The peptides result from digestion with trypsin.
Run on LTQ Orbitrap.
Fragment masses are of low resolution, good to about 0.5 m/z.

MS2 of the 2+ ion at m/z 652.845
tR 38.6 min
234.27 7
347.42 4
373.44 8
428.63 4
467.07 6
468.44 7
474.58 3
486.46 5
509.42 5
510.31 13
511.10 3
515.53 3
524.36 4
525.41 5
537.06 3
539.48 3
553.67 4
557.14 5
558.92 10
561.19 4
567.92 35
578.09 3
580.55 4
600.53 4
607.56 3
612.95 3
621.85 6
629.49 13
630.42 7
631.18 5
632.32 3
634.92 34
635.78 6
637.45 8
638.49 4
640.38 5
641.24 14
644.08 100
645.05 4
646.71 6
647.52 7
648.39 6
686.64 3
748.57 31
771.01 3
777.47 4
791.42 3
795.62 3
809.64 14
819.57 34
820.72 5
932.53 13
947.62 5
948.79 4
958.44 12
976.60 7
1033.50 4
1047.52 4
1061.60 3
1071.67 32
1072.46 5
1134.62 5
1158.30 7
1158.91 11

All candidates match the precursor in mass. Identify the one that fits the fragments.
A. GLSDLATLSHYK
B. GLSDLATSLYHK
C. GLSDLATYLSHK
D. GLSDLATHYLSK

D, sequence GLSDLATHYLSK. Counting the matched b and y ions gives 14 for A, 13 for B, 13 for C and 19 for D.

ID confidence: 99%
Peak annotations: 234.27 y2 | 347.42 y3 | 373.44 b4 | 468.44 b5-18 | 486.46 b5 | 510.31 y4 | 539.48 b6-18 | 558.92 y10-18(2+) | 567.92 y10(2+) | 629.49 y5-18 | 640.38 b7-18 | 644.08 precursor-18(2+) | 647.52 y5 | 748.57 y6 | 777.47 b8-18 | 795.62 b8 | 819.57 y7 | 820.72 y7 iso1 | 932.53 y8 | 958.44 b9 | 1047.52 y9 | 1071.67 b10 | 1134.62 y10 | 1158.91 b11